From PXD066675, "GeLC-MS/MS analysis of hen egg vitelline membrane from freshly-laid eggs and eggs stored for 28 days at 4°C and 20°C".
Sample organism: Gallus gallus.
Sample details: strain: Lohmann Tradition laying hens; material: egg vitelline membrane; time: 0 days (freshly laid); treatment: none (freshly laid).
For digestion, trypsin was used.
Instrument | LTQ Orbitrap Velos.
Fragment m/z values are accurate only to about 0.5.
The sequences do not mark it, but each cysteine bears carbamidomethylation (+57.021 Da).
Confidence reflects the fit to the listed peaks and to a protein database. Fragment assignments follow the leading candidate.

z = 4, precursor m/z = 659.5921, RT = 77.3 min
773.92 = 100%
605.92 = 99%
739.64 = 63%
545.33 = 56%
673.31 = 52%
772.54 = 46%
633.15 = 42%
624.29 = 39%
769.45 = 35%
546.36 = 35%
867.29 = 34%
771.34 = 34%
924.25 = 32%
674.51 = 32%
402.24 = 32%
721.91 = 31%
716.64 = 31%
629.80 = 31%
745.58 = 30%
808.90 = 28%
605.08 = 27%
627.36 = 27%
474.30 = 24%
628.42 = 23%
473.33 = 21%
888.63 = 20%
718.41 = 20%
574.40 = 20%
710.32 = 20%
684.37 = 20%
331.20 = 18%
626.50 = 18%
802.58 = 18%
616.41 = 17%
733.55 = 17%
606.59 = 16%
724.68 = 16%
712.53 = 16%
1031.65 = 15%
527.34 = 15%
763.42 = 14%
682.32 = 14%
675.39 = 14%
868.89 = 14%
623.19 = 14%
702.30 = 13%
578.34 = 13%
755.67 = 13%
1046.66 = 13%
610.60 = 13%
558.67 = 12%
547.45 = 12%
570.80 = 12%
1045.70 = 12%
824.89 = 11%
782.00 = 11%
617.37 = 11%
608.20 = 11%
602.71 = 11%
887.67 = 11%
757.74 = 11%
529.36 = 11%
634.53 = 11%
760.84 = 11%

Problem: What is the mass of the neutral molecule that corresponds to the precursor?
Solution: Neutral mass: 2634.339 Da; formula: (m/z − 1.00728) × 4.

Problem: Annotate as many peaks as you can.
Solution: [(331.20, "y3 +VGR"), (402.24, "y4 +A"), (473.33, "y5 +A"), (574.40, "y6 +T"), (702.30, "y8 +GA"), (545.33, "y11²⁺ +WNS"), (773.92, "b13²⁺"), (867.29, "b14²⁺ +W"), (924.25, "b15²⁺ +N"), (1031.65, "b18²⁺ +SGA"), (745.58, "b20³⁺ +TA"), (769.45, "b21³⁺ +A"), (684.37, "y8-H2O"), (627.36, "b5-H2O or y7-H2O"), (721.91, "b19³⁺ or y14-H2O²⁺")]

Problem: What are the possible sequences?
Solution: VLLRYDSEKAELEWNSGATAAVGR 99%